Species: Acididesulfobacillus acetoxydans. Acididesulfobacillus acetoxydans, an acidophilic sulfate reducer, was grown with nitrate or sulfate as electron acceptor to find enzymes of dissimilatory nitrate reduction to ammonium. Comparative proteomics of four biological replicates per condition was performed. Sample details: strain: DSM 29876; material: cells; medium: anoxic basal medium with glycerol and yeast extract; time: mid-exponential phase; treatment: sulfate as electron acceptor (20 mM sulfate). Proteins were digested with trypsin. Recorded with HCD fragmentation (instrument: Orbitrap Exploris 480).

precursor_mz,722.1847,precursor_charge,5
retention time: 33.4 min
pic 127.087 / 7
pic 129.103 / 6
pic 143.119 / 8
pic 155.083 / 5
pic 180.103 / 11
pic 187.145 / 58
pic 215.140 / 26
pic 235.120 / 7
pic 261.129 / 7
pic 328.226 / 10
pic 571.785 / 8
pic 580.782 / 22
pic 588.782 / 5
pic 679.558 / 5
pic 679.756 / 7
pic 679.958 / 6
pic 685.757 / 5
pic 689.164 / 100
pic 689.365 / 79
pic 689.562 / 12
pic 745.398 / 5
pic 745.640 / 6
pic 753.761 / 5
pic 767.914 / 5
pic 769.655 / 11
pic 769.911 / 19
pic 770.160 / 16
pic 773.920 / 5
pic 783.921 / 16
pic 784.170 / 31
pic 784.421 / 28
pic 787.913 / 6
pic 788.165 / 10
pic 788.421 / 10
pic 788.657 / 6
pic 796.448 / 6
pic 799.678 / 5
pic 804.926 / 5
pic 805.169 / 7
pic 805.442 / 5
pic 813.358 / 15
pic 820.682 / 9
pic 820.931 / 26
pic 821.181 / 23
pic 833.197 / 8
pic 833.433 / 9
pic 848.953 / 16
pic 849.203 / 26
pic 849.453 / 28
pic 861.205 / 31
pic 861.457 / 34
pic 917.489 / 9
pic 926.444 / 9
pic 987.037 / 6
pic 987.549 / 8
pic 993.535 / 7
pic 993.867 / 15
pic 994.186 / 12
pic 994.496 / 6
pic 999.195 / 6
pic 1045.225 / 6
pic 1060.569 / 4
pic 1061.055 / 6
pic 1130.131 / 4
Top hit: TILM(ox)GPPGAGKGTQAAVLVDRFHIPHISTGDMFR (60%); something unlisted (40%)
Labelled peaks:
187.145: a2
215.140: b2
328.226: b3
580.782: y10^2
783.921: b17^2
784.421: b17^2+i
813.358: y7
926.444: y8
993.535: y28^3
993.867: y28^3+i